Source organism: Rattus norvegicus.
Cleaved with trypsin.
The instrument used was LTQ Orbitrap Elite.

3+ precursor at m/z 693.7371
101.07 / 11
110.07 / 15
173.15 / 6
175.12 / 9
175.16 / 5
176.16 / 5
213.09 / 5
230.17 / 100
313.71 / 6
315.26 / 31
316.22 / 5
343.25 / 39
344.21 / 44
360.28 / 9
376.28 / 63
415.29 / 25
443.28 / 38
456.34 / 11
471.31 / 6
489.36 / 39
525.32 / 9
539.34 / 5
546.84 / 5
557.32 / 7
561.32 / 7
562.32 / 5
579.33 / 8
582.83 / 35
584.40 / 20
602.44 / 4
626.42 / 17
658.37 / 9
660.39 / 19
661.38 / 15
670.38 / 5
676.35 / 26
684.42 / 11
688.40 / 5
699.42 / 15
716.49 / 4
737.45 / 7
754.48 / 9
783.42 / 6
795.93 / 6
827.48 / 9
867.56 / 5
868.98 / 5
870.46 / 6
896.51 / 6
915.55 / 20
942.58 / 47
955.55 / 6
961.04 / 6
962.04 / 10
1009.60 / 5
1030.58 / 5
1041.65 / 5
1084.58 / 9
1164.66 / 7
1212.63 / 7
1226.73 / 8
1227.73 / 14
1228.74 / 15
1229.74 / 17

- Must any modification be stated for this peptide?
  Yes, specifically a TMT 6/10/11-plex tag on the N-terminus and a TMT 6/10/11-plex tag on K13.

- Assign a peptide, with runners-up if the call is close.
  [+229.1629]-LIQDQQEQIQHLK[+229.1629]
ID confidence: near certain, 99%
Other candidates: -

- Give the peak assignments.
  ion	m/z
y1	376.28
y2	489.36
y3	626.42
y3++	313.71
y4	754.48
y5	867.56
y12++	868.98
b1	343.25
b2	456.34
b3	584.40
b4	699.42
b5	827.48
b6	955.55
b7	1084.58
b11++	795.93
y4-NH3	737.45
a1	315.26
immonium Q	101.07
immonium H	110.07
whole tag	230.17

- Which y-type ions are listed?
  y1, y2, y3, y4, y5 and y12.

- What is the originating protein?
  DNA repair protein RAD50 (Rad50, Q9JIL8), residues 852 to 864.